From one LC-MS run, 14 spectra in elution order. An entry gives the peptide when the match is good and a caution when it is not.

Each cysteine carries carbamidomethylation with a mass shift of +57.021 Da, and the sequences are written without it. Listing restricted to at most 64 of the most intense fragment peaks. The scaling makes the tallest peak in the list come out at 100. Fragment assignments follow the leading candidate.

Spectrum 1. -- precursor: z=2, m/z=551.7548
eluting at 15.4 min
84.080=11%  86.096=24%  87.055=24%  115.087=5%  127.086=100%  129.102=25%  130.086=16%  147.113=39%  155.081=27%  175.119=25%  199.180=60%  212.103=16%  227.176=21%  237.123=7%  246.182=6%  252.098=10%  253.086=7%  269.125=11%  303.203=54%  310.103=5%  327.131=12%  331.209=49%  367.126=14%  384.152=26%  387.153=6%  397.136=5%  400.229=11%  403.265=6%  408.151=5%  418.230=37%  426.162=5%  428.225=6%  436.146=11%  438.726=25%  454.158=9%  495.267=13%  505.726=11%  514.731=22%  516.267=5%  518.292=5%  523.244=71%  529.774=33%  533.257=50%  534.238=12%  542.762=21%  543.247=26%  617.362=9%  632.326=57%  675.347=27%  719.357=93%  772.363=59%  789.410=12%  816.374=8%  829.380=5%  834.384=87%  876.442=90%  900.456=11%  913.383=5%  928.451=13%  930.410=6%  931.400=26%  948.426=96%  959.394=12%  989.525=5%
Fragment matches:
- 147.11: y1 +K
- 246.18: y2 +V
- 303.20: y3 +G
- 418.23: y4 +D
- 533.26: y5 +D
- 632.33: y6 +V
- 719.36: y7 +S
- 834.38: y8 +D
- 948.43: y9 +N
- 523.24: y10 2+ +P
- 155.08: b2 +GP
- 269.13: b3 +N
- 384.15: b4 +D
- 129.10: y1-H2O
- 130.09: y1-NH3
- 816.37: y8-H2O
- 930.41: y9-H2O
- 931.40: y9-NH3
- 514.73: y10-NH3 2+
- 252.10: b3-NH3
- 367.13: b4-NH3
- 454.16: b5-NH3
- 127.09: a2
- 543.25: prec-NH3 2+
- 212.10: PN internal
- 327.13: PND internal
- 387.15: VDDG internal
- 84.08: immonium K-NH3
- 87.06: immonium N
Interpretation: GPNDSVDDGVK (confidence 0.99)

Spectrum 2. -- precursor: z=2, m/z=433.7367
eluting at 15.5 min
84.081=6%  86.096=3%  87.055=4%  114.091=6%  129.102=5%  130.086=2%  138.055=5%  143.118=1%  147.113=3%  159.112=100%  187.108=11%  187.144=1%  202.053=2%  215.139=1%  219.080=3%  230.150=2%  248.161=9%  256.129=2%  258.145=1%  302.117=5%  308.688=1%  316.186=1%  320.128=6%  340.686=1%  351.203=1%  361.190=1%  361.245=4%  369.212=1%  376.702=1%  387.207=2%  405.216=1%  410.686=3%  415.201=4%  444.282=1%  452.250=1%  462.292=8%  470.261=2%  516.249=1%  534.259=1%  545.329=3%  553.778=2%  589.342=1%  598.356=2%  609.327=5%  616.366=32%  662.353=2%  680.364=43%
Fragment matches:
- 147.11: y1 +K
- 248.16: y2 +T
- 361.25: y3 +I
- 462.29: y4 +T
- 609.33: y5 +M[+15.9949]
- 680.36: y6 +A
- 340.69: y6 2+
- 187.11: b2 +SV
- 258.15: b3 +A
- 129.10: y1-H2O
- 130.09: y1-NH3
- 444.28: y4-H2O
- 545.33: y5-CH4SO
- 616.37: y6-CH4SO
- 662.35: y6-H2O
- 308.69: y6-CH4SO 2+
- 159.11: a2
- 230.15: a3
- 187.14: TI-CO internal
- 215.14: TI internal
- 219.08: AM[+15.9949] internal
- 302.12: AM[+15.9949]T-H2O internal
- 316.19: TIT internal
- 320.13: AM[+15.9949]T internal
- 84.08: immonium K-NH3
- 86.10: immonium L/I
Interpretation: SVAM[+15.9949]TITK (confidence 0.99)

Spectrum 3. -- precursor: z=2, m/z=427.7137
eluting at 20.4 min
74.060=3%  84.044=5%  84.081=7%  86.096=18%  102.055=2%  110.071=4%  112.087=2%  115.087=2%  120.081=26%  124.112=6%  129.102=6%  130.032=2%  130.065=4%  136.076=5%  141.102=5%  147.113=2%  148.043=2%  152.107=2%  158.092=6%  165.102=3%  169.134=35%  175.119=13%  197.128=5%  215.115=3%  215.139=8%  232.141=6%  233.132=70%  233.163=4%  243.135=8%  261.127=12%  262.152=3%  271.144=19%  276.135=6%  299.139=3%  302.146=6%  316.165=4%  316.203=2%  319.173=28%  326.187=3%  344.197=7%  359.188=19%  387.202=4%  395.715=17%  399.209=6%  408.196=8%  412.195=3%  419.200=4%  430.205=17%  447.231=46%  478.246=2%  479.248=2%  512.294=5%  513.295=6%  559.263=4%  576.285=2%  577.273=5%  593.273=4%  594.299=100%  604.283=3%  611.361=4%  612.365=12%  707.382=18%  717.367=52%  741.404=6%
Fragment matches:
- 175.12: y1 +R
- 232.14: y2 +G
- 319.17: y3 +S
- 447.23: y4 +Q
- 594.30: y5 +F
- 707.38: y6 +L
- 261.13: b2 +M[+15.9949]L
- 408.20: b3 +F
- 158.09: y1-NH3
- 215.12: y2-NH3
- 302.15: y3-NH3
- 430.21: y4-NH3
- 576.29: y5-H2O
- 577.27: y5-NH3
- 197.13: b2-CH4SO
- 344.20: b3-CH4SO
- 233.13: a2
- 395.72: prec-CH4SO 2+
- 419.20: prec-NH3 2+
- 276.14: FQ internal
- 84.04: immonium Q-NH3
- 86.10: immonium L/I
- 112.09: immonium R-NH3
- 120.08: immonium F
Interpretation: M[+15.9949]LFQSGR (confidence 0.99)

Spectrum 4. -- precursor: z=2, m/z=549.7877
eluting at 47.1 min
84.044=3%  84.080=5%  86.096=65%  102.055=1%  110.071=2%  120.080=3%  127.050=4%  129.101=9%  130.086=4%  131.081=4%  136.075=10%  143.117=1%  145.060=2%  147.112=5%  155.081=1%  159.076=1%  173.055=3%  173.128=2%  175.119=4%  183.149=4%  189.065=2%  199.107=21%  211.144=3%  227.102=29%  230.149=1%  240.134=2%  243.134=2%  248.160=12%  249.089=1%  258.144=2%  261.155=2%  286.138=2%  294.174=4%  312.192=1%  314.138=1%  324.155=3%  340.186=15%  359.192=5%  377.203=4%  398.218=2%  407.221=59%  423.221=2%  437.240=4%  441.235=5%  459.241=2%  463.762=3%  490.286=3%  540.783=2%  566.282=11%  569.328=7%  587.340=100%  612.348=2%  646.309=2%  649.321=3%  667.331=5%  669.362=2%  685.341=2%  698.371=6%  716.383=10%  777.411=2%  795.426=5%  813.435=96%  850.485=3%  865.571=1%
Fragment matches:
- 147.11: y1 +K
- 248.16: y2 +T
- 377.20: y3 +E
- 490.29: y4 +L
- 587.34: y5 +P
- 294.17: y5 2+
- 716.38: y6 +E
- 813.44: y7 +P
- 407.22: y7 2+
- 463.76: y8 2+ +I
- 173.06: b2 +GD
- 286.14: b3 +I
- 129.10: y1-H2O
- 130.09: y1-NH3
- 230.15: y2-H2O
- 359.19: y3-H2O
- 569.33: y5-H2O
- 698.37: y6-H2O
- 795.43: y7-H2O
- 398.22: y7-H2O 2+
- 145.06: a2
- 258.14: a3
- 540.78: prec-H2O 2+
- 183.15: IP-CO internal
- 199.11: PE-CO internal
- 211.14: IP internal
- 227.10: PE internal
- 243.13: LE internal
- 324.16: PEP internal
- 340.19: IPE internal
- 437.24: IPEP internal
- 441.24: PLET internal
- 566.28: PEPLE internal
- 667.33: PEPLET internal
- 84.04: immonium E-H2O
- 84.08: immonium K-NH3
- 86.10: immonium L/I
- 102.06: immonium E
Interpretation: GDIPEPLETK (confidence 0.99)

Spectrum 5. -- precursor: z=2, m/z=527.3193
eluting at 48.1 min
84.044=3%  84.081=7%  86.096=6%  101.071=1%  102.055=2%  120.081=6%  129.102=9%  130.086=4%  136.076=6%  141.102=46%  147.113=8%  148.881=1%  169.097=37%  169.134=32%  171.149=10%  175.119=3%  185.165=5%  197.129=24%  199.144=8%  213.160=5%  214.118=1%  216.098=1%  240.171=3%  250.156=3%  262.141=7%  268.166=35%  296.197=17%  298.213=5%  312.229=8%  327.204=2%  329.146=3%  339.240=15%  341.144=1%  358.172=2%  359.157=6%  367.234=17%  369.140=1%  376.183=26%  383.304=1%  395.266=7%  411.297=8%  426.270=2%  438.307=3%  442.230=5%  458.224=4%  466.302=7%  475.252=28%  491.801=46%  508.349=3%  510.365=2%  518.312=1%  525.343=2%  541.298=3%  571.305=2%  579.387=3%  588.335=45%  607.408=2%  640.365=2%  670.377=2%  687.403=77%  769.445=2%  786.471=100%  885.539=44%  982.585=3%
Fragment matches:
- 147.11: y1 +K
- 262.14: y2 +D
- 376.18: y3 +N
- 475.25: y4 +V
- 588.34: y5 +L
- 687.40: y6 +V
- 786.47: y7 +V
- 885.54: y8 +V
- 982.59: y9 +P
- 491.80: y9 2+
- 169.10: b2 +AP
- 268.17: b3 +V
- 367.23: b4 +V
- 466.30: b5 +V
- 579.39: b6 +L
- 129.10: y1-H2O
- 130.09: y1-NH3
- 358.17: y3-H2O
- 359.16: y3-NH3
- 458.22: y4-NH3
- 571.31: y5-NH3
- 670.38: y6-NH3
- 769.45: y7-NH3
- 250.16: b3-H2O
- 141.10: a2
- 240.17: a3
- 339.24: a4
- 438.31: a5
- 518.31: prec-H2O 2+
- 169.13: PV-CO internal
- 171.15: VV-CO internal
- 185.17: VL-CO internal
- 197.13: PV internal
- 199.14: VV internal
- 213.16: VL internal
- 214.12: VN internal
- 296.20: PVV internal
- 298.21: VVV internal
- 312.23: VVL internal
- 327.20: LVN internal
- 329.15: VND internal
- 395.27: PVVV internal
- 411.30: VVVL internal
- 426.27: VLVN internal
- 442.23: LVND internal
- 508.35: PVVVL internal
- 84.08: immonium K-NH3
- 86.10: immonium L/I
Interpretation: APVVVLVNDK (confidence 0.99)

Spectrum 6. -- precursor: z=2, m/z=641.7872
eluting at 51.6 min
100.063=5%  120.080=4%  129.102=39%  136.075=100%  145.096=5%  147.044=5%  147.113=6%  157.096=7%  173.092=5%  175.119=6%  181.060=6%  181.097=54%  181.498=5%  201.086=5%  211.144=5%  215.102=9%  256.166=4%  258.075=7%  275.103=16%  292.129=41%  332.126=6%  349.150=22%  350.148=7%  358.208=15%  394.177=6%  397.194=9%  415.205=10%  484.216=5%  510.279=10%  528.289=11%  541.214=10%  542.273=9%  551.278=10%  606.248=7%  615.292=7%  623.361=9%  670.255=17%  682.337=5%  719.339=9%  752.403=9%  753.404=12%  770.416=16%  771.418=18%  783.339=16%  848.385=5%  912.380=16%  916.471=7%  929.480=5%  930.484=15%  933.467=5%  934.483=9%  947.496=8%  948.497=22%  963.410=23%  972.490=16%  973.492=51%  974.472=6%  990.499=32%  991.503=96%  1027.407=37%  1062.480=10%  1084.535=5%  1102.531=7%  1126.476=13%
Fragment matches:
- 147.11: y1 +K
- 394.18: y3 +SC
- 541.21: y4 +M[+15.9949]
- 670.26: y5 +E
- 783.34: y6 +L
- 912.38: y7 +E
- 1027.41: y8 +D
- 1126.48: y9 +V
- 157.10: b2 +GV
- 256.17: b3 +V
- 719.34: y6-CH4SO
- 848.39: y7-CH4SO
- 963.41: y8-CH4SO
- 1062.48: y9-CH4SO
- 129.10: a2
Interpretation: GVVDELEM[+15.9949]SCK (confidence 0.99)

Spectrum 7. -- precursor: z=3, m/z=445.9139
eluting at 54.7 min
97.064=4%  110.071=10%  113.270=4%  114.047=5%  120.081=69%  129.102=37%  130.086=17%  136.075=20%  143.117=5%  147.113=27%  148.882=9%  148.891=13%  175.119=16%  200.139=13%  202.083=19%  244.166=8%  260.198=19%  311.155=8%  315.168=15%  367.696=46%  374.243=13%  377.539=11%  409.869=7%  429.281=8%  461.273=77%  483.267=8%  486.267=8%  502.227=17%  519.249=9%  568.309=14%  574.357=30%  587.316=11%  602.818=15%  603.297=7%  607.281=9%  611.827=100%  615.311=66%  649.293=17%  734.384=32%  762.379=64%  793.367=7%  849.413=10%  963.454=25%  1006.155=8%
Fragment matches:
- 147.11: y1 +K
- 260.20: y2 +L
- 374.24: y3 +N
- 461.27: y4 +S
- 574.36: y5 +L
- 568.31: y9 2+
- 611.83: y10 2+ +S
- 486.27: b4
- 615.31: b5 +E
- 762.38: b6 +F
- 129.10: y1-H2O
- 130.09: y1-NH3
- 602.82: y10-H2O 2+
- 587.32: a5
- 734.38: a6
- 202.08: SN internal
- 315.17: LSN internal
- 502.23: SREE internal
- 519.25: EEFL internal
- 120.08: immonium F
Interpretation: LSREEFLSNLK (confidence 0.99)

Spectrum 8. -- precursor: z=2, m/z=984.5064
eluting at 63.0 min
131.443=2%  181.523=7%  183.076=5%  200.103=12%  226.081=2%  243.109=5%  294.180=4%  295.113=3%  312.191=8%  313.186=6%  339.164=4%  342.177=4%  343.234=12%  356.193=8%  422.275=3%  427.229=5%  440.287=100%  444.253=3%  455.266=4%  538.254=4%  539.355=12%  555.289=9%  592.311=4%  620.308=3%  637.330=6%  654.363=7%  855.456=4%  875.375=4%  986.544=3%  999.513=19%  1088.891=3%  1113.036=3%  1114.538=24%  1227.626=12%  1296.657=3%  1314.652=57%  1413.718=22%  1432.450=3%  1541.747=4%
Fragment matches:
- 343.23: y3 +PVK
- 440.29: y4 +P
- 539.36: y5 +V
- 855.46: y8 +SND
- 999.51: y10 +GS
- 1114.54: y11 +D
- 1227.63: y12 +L
- 1413.72: y14 +VS
- 200.10: b2 +AQ
- 313.19: b3 +L
- 427.23: b4 +N
- 555.29: b5 +Q
- 654.36: b6 +V
- 422.28: y4-H2O
- 1296.66: y13-H2O
- 183.08: b2-NH3
- 538.25: b5-NH3
- 637.33: b6-NH3
- 243.11: NQ internal
- 294.18: VPP internal
- 342.18: NQV internal
- 356.19: QLN internal
Interpretation: AQLNQVSLDGSSNDVPPVK (confidence 0.99)

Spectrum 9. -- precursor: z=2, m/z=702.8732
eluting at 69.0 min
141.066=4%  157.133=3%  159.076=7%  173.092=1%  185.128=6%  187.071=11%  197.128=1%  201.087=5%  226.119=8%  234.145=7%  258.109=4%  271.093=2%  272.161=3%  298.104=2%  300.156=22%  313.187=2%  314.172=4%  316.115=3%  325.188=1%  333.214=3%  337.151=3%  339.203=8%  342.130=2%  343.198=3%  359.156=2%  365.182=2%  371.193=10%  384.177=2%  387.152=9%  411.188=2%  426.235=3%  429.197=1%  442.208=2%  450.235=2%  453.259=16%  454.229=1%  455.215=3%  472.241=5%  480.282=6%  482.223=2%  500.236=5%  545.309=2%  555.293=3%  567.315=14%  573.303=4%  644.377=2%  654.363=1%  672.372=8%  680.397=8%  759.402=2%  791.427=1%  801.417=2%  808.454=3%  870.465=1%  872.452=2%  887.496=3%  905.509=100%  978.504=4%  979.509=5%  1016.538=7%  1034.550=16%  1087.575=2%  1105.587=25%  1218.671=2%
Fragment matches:
- 234.15: y2 +SK
- 333.21: y3 +V
- 480.28: y4 +F
- 567.32: y5 +S
- 680.40: y6 +I
- 808.45: y7 +Q
- 905.51: y8 +P
- 453.26: y8 2+
- 1034.55: y9 +E
- 1105.59: y10 +A
- 1218.67: y11 +I
- 187.07: b2 +GE
- 300.16: b3 +I
- 371.19: b4 +A
- 500.24: b5 +E
- 791.43: y7-NH3
- 887.50: y8-H2O
- 1016.54: y9-H2O
- 1087.58: y10-H2O
- 482.22: b5-H2O
- 159.08: a2
- 272.16: a3
- 343.20: a4
- 472.24: a5
- 157.13: IA-CO internal
- 173.09: AE-CO internal
- 185.13: IA internal
- 201.09: AE internal
- 226.12: PQ internal
- 314.17: EIA internal
- 339.20: PQI internal
- 426.24: PQIS internal
- 573.30: PQISF internal
- 672.37: PQISFV internal
Interpretation: GEIAEPQISFVSK (confidence 0.99)

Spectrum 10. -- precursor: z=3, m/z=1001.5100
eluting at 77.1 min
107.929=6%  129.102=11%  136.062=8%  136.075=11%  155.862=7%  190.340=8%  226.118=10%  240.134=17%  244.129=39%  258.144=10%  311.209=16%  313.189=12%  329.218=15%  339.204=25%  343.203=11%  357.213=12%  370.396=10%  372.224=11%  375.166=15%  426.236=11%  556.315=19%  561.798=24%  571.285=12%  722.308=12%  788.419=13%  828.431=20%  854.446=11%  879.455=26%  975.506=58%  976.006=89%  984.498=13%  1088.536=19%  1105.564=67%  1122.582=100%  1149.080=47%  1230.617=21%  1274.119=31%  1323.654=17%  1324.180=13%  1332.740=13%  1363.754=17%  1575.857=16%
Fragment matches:
- 244.13: y2 +PQ
- 372.22: y3 +K
- 556.32: y5 +PS
- 1122.58: y11
- 561.80: y11 2+
- 1363.75: y13 +LK
- 1575.86: y15 +PD
- 788.42: y15 2+
- 975.51: y18 2+ +PNY
- 1105.56: y20 2+ +PY
- 1149.08: y21 2+ +S
- 1230.62: y22 2+ +Y
- 1274.12: y23 2+ +S
- 1323.65: y24 2+ +V
- 258.14: b3 +LGS
- 357.21: b4 +V
- 226.12: y2-H2O
- 240.13: b3-H2O
- 339.20: b4-H2O
- 329.22: a4
- 313.19: PSK internal
- 375.17: YPN internal
- 136.08: immonium Y
- 976.01: y18 2+ M+1
Interpretation: LGSVVSYSPYPNYPDLKPPSSPTPSKPQ (confidence 0.90)

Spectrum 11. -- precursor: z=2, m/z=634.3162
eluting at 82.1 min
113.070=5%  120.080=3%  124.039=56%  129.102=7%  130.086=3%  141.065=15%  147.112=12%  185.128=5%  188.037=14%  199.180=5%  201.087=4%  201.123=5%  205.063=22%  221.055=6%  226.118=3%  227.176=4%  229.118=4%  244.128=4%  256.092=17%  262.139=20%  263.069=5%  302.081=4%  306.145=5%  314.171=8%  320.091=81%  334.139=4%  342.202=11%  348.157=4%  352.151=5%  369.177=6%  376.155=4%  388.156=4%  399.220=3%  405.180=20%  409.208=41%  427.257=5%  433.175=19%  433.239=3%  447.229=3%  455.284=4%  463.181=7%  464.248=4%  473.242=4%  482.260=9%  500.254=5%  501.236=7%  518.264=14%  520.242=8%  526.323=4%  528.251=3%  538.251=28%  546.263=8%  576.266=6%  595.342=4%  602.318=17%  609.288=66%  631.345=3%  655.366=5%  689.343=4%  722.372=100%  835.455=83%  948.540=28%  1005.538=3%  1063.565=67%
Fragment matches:
- 147.11: y1 +K
- 262.14: y2 +D
- 409.21: y3 +F
- 538.25: y4 +E
- 609.29: y5 +A
- 722.37: y6 +L
- 835.46: y7 +L
- 948.54: y8 +L
- 1063.57: y9 +D
- 205.06: b2 +GM[+15.9949]
- 320.09: b3 +D
- 433.18: b4 +L
- 546.26: b5 +L
- 129.10: y1-H2O
- 130.09: y1-NH3
- 244.13: y2-H2O
- 520.24: y4-H2O
- 141.07: b2-CH4SO
- 256.09: b3-CH4SO
- 302.08: b3-H2O
- 369.18: b4-CH4SO
- 482.26: b5-CH4SO
- 528.25: b5-H2O
- 595.34: b6-CH4SO
- 405.18: a4
- 518.26: a5
- 602.32: prec-CH4SO 2+
- 185.13: LA internal
- 199.18: LL-CO internal
- 201.09: AE internal
- 201.12: DL-CO internal
- 227.18: LL internal
- 229.12: DL internal
- 263.07: M[+15.9949]D internal
- 314.17: LAE internal
- 342.20: DLL internal
- 348.16: AEF internal
- 376.16: M[+15.9949]DL internal
- 427.26: LLAE internal
- 455.28: DLLL internal
- 463.18: AEFD internal
- 120.08: immonium F
Interpretation: GM[+15.9949]DLLLAEFDK (confidence 0.99)

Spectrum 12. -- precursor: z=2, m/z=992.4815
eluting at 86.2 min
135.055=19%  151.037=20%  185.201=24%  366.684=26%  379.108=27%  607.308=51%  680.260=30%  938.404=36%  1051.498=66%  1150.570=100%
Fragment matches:
- 607.31: y5
- 938.40: y8 +TDD
- 1051.50: y9 +I
- 1150.57: y10 +V
Interpretation: SGTLFDNVVITDDPEYAK (confidence 0.60)

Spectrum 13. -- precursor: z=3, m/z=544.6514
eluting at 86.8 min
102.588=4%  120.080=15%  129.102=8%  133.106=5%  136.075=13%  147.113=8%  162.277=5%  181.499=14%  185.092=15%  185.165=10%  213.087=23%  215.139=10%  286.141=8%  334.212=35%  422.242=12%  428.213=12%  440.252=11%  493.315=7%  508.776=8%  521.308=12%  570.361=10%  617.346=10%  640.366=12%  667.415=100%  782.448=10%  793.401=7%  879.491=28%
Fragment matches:
- 147.11: y1 +K
- 570.36: y6
- 667.42: y7 +P
- 334.21: y7 2+
- 782.45: y8 +D
- 879.49: y9 +P
- 440.25: y9 2+
- 640.37: b7
- 129.10: y1-H2O
- 185.17: a2
- 185.09: PD-CO internal
- 213.09: PD internal
- 286.14: IDG internal
- 422.24: PGGPL internal
- 521.31: PGGPLV internal
Interpretation: LVAAIDGLPDPGGPLVK (confidence 0.90)

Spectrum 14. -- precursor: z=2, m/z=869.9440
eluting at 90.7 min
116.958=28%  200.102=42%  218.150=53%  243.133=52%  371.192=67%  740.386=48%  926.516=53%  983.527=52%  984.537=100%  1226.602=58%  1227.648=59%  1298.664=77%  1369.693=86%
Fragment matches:
- 218.15: y2 +AK
- 926.52: y8
- 983.53: y9 +G
- 1226.60: y11 +DQ
- 243.13: b2 +LE
- 371.19: b3 +Q
- 200.10: QA internal
Interpretation: LEQAADQGPFFGFIAK (confidence 0.90)

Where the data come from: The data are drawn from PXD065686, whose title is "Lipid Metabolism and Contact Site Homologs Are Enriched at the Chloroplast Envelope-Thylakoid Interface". Species of origin: Lathyrus oleraceus. Sample conditions: material: chloroplast membrane fraction; extract: sucrose gradient membrane fraction, in-gel tryptic digest. The proteins had been digested by trypsin. MS instrument: Orbitrap Eclipse.